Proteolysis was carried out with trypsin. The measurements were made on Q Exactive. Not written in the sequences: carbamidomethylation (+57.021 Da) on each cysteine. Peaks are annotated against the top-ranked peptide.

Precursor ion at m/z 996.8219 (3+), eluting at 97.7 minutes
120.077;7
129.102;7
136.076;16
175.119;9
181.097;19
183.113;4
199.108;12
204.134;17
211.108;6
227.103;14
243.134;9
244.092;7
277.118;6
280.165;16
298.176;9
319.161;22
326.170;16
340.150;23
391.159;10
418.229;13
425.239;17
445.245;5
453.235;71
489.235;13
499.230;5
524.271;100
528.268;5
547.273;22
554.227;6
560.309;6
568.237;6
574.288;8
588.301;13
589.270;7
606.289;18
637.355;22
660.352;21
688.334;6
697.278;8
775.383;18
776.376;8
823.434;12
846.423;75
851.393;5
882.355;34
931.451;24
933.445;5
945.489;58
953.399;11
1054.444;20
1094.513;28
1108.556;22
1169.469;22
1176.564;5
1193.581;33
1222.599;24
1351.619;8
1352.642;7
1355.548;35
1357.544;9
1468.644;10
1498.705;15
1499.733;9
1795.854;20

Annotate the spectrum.
mz,ion
204.134,y2 +GK
319.161,y3 +D
418.229,y4 +V
547.273,y5 +E
660.352,y6 +I
775.383,y7 +D
846.423,y8 +A
945.489,y9 +V
1108.556,y10 +Y
1222.599,y11 +N
1498.705,y13 +FE
606.289,b5
931.451,b8 +PEV
1094.513,b9 +Y
1193.581,b10 +V
129.102,y1-H2O
199.108,b2-NH3
1176.564,b10-NH3
227.103,internal PE
243.134,internal IE
244.092,internal DQ
277.118,internal FE
280.165,internal VPT-H2O
298.176,internal VPT
326.170,internal PEV
391.159,internal DQF
445.245,internal PTVF
489.235,internal PEVY
554.227,internal FENY
574.288,internal PTVFE
588.301,internal PEVYV
688.334,internal PTVFEN
136.076,imm Y

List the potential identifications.
SKDQFPEVYVPTVFENYVADIEVDGK
Probability: 99%
Other candidates: none

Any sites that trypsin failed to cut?
1 (after K2).

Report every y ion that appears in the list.
y2, y3, y4, y5, y6, y7, y8, y9, y10, y11 and y13.